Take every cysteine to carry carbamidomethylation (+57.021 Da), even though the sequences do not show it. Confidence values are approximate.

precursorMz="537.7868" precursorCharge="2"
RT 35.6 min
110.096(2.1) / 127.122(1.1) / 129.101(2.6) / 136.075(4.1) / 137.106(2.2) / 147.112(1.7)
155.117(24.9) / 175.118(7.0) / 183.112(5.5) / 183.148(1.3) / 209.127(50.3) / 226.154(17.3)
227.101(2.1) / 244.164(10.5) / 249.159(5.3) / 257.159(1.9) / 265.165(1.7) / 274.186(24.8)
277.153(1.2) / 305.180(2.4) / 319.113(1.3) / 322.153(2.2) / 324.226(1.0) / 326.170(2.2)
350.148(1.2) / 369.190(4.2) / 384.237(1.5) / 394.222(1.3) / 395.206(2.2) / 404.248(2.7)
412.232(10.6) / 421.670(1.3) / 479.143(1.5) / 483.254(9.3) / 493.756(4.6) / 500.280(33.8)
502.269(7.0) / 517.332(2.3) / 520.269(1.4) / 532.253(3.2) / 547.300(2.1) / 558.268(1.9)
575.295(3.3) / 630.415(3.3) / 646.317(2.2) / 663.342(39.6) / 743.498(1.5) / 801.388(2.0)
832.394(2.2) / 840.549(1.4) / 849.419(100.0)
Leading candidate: [Delta:H(2)C(2)]-AKWYPEVR [0.80]
Fragment matches: y6+ (849.419), b2-NH3+ (209.127), y5+ (663.342), y4+ (500.280), y2+ (274.186), b2+ (226.154), b3+ (412.232), y4-NH3+ (483.254), y1+ (175.118), imm. Y (136.075), b4+ (575.295), y6-NH3+ (832.394), internal WY-CO (322.153), internal PEV (326.170), b3-NH3+ (395.206), y5-NH3+ (646.317), internal PE (227.101), a4+ (547.300), b6+ (801.388), y2-NH3+ (257.159), b4-NH3+ (558.268), a3+ (384.237), b3-H2O+ (394.222), internal WY (350.148)

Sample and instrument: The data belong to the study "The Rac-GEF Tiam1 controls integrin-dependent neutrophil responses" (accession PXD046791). The sample was prepared from Mus musculus. The study asks how the Rac-GEF Tiam1 controls neutrophil adhesion, migration and effector responses. Proteins binding nucleotide-free GST-Rac1-G15A were pulled down from fMLP-stimulated wild type and Tiam1 knockout mouse neutrophils and identified by mass spectrometry. Experimental condition: material: neutrophils; treatment: fMLP; bait GST-Rac1-G15A; extract: GST-Rac1-G15A pull-down, high-pH reversed-phase fractions. Proteins were proteolysed with trypsin. Spectra were acquired by HCD fragmentation; the instrument was Orbitrap Fusion Lumos.